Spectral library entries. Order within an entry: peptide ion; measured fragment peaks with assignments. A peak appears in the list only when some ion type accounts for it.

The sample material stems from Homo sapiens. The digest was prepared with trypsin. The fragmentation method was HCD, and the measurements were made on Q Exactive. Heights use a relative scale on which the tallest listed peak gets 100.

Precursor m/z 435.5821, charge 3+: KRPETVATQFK
101.071: 13 Imm-Q
120.081: 46 Imm-F
129.102: 23 y1-H2O
130.087: 14 y1-NH3
147.112: 8 y1
268.177: 25 b2-NH3
283.140: 11 internal ATQ-H2O
294.182: 40 y2
297.671: 10 y5 2+
298.165: 18 b5-NH3 2+
301.149: 10 internal ATQ
306.677: 8 b5 2+
404.230: 9 y3-H2O
405.216: 16 y3-NH3
422.240: 13 y3
494.272: 15 b4-NH3
511.296: 11 b4
523.287: 39 y4
576.312: 9 y5-H2O
577.308: 27 y5-NH3
594.327: 100 y5
612.343: 17 b5
693.388: 16 y6
711.414: 8 b6
How sure: 99%

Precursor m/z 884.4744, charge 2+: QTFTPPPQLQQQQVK
101.072: 11 a1
120.081: 27 Imm-F
147.113: 6 y1
202.119: 7 a2
212.104: 16 b2-H2O
213.088: 4 b2-NH3
221.129: 8 internal TF-CO
226.119: 6 internal PQ
230.114: 22 b2
249.125: 9 internal TF
359.171: 16 b3-H2O
377.182: 10 b3
460.221: 14 b4-H2O
461.203: 16 b4-NH3
478.229: 9 b4
548.811: 14 y9 2+
597.338: 35 y10 2+
630.358: 5 y5
645.863: 77 y11 2+
758.412: 6 y6
1096.614: 26 y9
1193.667: 34 y10
1290.721: 100 y11
1391.770: 9 y12
How sure: 99%

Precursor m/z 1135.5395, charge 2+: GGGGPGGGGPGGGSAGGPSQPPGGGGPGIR
175.120: 13 y1
326.147: 5 b5
365.159: 4 b6-H2O
383.166: 4 b6
422.180: 6 b7-H2O
442.276: 6 y4
499.303: 4 y5
536.221: 7 b9-H2O
613.339: 7 y7
670.365: 5 y8
767.421: 15 y9
847.443: 6 y10-NH3
858.924: 7 y21 2+
864.473: 100 y10
962.401: 5 b15-H2O
980.409: 4 b15
1021.475: 12 y26 2+
1076.447: 4 b17-H2O
1127.025: 7 p-NH3 2+
1176.595: 12 y13
1233.625: 5 y14
1234.637: 5 y14 iso1
1290.643: 10 y15
1361.675: 9 y16
1388.589: 7 b20-H2O
1389.587: 9 b20-NH3
1406.599: 12 b20
How sure: 99%